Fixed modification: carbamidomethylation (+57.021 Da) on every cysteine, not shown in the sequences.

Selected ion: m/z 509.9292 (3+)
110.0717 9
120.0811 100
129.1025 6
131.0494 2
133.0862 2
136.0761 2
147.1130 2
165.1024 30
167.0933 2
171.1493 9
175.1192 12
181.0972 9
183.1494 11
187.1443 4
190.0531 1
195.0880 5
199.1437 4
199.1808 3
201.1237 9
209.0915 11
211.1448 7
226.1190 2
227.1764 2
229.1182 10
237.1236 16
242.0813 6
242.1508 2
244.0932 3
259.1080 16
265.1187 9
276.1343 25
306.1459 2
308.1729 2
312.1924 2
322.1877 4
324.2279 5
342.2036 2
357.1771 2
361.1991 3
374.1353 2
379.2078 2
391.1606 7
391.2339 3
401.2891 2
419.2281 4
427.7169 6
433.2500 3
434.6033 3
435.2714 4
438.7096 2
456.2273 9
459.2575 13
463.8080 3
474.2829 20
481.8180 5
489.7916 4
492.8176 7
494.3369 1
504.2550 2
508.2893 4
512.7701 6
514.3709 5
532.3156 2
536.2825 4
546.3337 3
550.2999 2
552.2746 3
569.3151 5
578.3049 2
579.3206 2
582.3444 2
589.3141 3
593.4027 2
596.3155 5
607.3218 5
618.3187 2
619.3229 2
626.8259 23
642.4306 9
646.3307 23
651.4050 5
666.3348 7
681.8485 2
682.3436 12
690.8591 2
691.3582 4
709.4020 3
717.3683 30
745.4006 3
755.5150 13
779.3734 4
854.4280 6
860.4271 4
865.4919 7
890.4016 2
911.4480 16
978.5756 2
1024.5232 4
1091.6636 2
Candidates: {"FQDLLGHAGDLWR": "99%"}
Modifications: none | Calculated monoisotopic mass: 1526.7630 Da | Mass error: +1.8 ppm | Protein match: Organic anion transporter 7 (SLC22A9, Q8IVM8) | Protein's organism: Homo sapiens | Precursor neutral mass: 1526.766 Da
What each peak is:
120.0811 imm F
717.3683 y6
276.1343 b2
646.3307 y5
626.8259 y11^2
474.2829 y3
259.1080 b2-NH3
911.4480 y8
175.1192 y1
682.3436 y12-NH3^2
229.1182 internal-DL
456.2273 y8^2
201.1237 internal-DL-CO
110.0717 imm H
391.1606 b3
512.7701 y9^2
854.4280 y7
427.7169 y7^2
195.0880 internal-GH
569.3151 y10^2
199.1808 internal-LL-CO
589.3141 y4
361.1991 y2
244.0932 internal-QD
681.8485 y12-H2O^2
357.1771 internal-QDL
374.1353 b3-NH3
342.2036 internal-DLL
227.1764 internal-LL
167.0933 internal-GH-CO
308.1729 internal-LGH
690.8591 y12^2
618.3187 y11-NH3^2
379.2078 internal-LGHA

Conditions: Taxonomy: Homo sapiens. The data were collected using HCD fragmentation.